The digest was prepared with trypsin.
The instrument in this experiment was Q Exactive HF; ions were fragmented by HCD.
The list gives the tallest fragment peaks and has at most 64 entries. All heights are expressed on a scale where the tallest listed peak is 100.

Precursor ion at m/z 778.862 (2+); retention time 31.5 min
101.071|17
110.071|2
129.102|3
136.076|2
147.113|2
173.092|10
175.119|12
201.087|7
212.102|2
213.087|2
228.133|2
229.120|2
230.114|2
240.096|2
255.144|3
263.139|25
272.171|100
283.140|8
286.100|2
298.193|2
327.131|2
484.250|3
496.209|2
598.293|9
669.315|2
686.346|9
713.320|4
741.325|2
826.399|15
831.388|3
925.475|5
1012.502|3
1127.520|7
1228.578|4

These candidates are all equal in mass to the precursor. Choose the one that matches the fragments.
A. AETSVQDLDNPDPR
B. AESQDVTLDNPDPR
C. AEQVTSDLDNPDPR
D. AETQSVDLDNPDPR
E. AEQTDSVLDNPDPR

E
The b and y ion matches total 7 for A, 7 for B, 8 for C, 8 for D and 10 for E.

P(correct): 99%
Marked peaks: 272.171 y_2, 101.071 immonium Q, 826.399 y_7, 175.119 y_1, 173.092 a_2, 598.293 y_5, 201.087 b_2, 925.475 y_8, 1228.578 y_11, 713.320 y_6, 484.250 y_4, 255.144 y_2-NH3, 1012.502 y_9, 230.114 internal QT, 212.102 internal NP, 213.087 internal PD, 327.131 internal DNP, 229.120 internal LD